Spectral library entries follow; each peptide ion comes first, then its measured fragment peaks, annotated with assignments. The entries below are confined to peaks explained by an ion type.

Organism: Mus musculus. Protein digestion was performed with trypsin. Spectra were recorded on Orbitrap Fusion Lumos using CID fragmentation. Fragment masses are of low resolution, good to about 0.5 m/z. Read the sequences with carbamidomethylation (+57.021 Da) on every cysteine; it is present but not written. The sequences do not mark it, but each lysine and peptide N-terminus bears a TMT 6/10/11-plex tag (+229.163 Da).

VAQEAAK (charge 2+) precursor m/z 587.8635
m/z:301.24 relInt:23 annotation:a1
m/z:329.22 relInt:44 annotation:b1
m/z:376.32 relInt:31 annotation:y1
m/z:400.27 relInt:26 annotation:b2
m/z:447.33 relInt:24 annotation:y2
m/z:518.37 relInt:43 annotation:y3
m/z:519.49 relInt:4 annotation:y3 isotope
m/z:528.29 relInt:25 annotation:b3
m/z:529.27 relInt:5 annotation:b3 isotope
m/z:579.01 relInt:35 annotation:precursor-H2O^2
m/z:647.39 relInt:30 annotation:y4
m/z:648.46 relInt:9 annotation:y4 isotope
m/z:657.35 relInt:38 annotation:b4
m/z:658.29 relInt:9 annotation:b4 isotope
m/z:728.42 relInt:24 annotation:b5
m/z:757.43 relInt:4 annotation:y5-H2O
m/z:758.41 relInt:12 annotation:y5-NH3
m/z:771.41 relInt:4 annotation:a6
m/z:775.44 relInt:26 annotation:y5
m/z:776.42 relInt:4 annotation:y5 isotope
m/z:799.44 relInt:17 annotation:b6
m/z:800.44 relInt:4 annotation:b6 isotope
m/z:846.47 relInt:100 annotation:y6
m/z:847.56 relInt:15 annotation:y6 isotope
How sure: near certain, 99%

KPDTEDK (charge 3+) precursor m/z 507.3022
m/z:294.19 relInt:11 annotation:b1^2
m/z:376.29 relInt:14 annotation:y1
m/z:377.18 relInt:1 annotation:y1 isotope
m/z:400.28 relInt:100 annotation:b3^2
m/z:450.75 relInt:3 annotation:b4^2
m/z:467.24 relInt:5 annotation:y6^2
m/z:491.25 relInt:6 annotation:y2
m/z:515.24 relInt:2 annotation:b5^2
m/z:572.91 relInt:21 annotation:b6^2
m/z:587.37 relInt:7 annotation:b1
m/z:588.36 relInt:1 annotation:b1 isotope
m/z:620.38 relInt:3 annotation:y3
m/z:721.38 relInt:35 annotation:y4
m/z:722.35 relInt:8 annotation:y4 isotope
m/z:836.38 relInt:1 annotation:y5
m/z:933.46 relInt:10 annotation:y6
m/z:934.46 relInt:4 annotation:y6 isotope
How sure: near certain, 99%

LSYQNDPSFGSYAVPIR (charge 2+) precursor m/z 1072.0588
m/z:385.26 relInt:3 annotation:y3
m/z:721.46 relInt:3 annotation:b4
m/z:835.50 relInt:4 annotation:b5
m/z:862.47 relInt:4 annotation:y8
m/z:932.58 relInt:3 annotation:b6-H2O
m/z:933.48 relInt:5 annotation:b6-NH3
m/z:950.55 relInt:73 annotation:b6
m/z:951.50 relInt:11 annotation:b6 isotope
m/z:1029.50 relInt:4 annotation:b7-H2O
m/z:1096.60 relInt:3 annotation:y10
m/z:1175.75 relInt:3 annotation:y11-H2O
m/z:1193.68 relInt:100 annotation:y11
m/z:1194.65 relInt:26 annotation:y11 isotope
m/z:1308.66 relInt:4 annotation:y12
m/z:1422.80 relInt:5 annotation:y13
m/z:1713.85 relInt:3 annotation:y15
m/z:1758.88 relInt:8 annotation:b14
m/z:1759.88 relInt:2 annotation:b14 isotope
m/z:1800.84 relInt:7 annotation:y16
m/z:1801.88 relInt:3 annotation:y16 isotope
How sure: near certain, 98%

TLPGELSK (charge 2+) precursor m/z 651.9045
m/z:303.22 relInt:5 annotation:a1
m/z:331.19 relInt:33 annotation:b1
m/z:376.26 relInt:12 annotation:y1
m/z:416.30 relInt:9 annotation:a2
m/z:426.32 relInt:8 annotation:b2-H2O
m/z:430.23 relInt:5 annotation:y6^2
m/z:444.31 relInt:46 annotation:b2
m/z:463.27 relInt:12 annotation:y2
m/z:576.45 relInt:16 annotation:y3
m/z:577.33 relInt:6 annotation:y3 isotope
m/z:643.09 relInt:27 annotation:precursor-H2O^2
m/z:727.43 relInt:14 annotation:b5
m/z:762.50 relInt:6 annotation:y5
m/z:840.55 relInt:7 annotation:b6
m/z:859.51 relInt:100 annotation:y6
m/z:860.48 relInt:17 annotation:y6 isotope
m/z:927.69 relInt:6 annotation:b7
m/z:972.64 relInt:14 annotation:y7
m/z:973.53 relInt:6 annotation:y7 isotope
How sure: near certain, 99%

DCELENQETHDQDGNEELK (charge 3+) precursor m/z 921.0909
m/z:376.30 relInt:18 annotation:y1
m/z:489.38 relInt:24 annotation:y2
m/z:618.43 relInt:35 annotation:y3
m/z:707.42 relInt:56 annotation:y10^2
m/z:729.48 relInt:28 annotation:y4-H2O
m/z:747.50 relInt:40 annotation:y4
m/z:748.39 relInt:12 annotation:y4 isotope
m/z:757.96 relInt:32 annotation:y11^2
m/z:801.02 relInt:100 annotation:b11^2
m/z:864.87 relInt:31 annotation:b12^2
m/z:876.39 relInt:57 annotation:b5
m/z:877.48 relInt:18 annotation:b5 isotope
m/z:990.47 relInt:21 annotation:b6
m/z:1008.08 relInt:44 annotation:b15^2 or y15^2
m/z:1033.52 relInt:38 annotation:y7
m/z:1034.60 relInt:13 annotation:y7 isotope
m/z:1064.74 relInt:20 annotation:y16^2
m/z:1072.51 relInt:42 annotation:b16^2
m/z:1118.52 relInt:20 annotation:b7
m/z:1137.07 relInt:35 annotation:b17^2
m/z:1161.50 relInt:45 annotation:y8
m/z:1193.64 relInt:23 annotation:b18^2
m/z:1209.23 relInt:13 annotation:y18^2
m/z:1247.57 relInt:67 annotation:b8
m/z:1248.57 relInt:15 annotation:b8 isotope
m/z:1276.63 relInt:53 annotation:y9
m/z:1330.61 relInt:16 annotation:b9-H2O
m/z:1331.57 relInt:12 annotation:b9-H2O isotope
m/z:1348.63 relInt:45 annotation:b9
m/z:1349.61 relInt:25 annotation:b9 isotope
m/z:1413.72 relInt:16 annotation:y10
How sure: near certain, 99%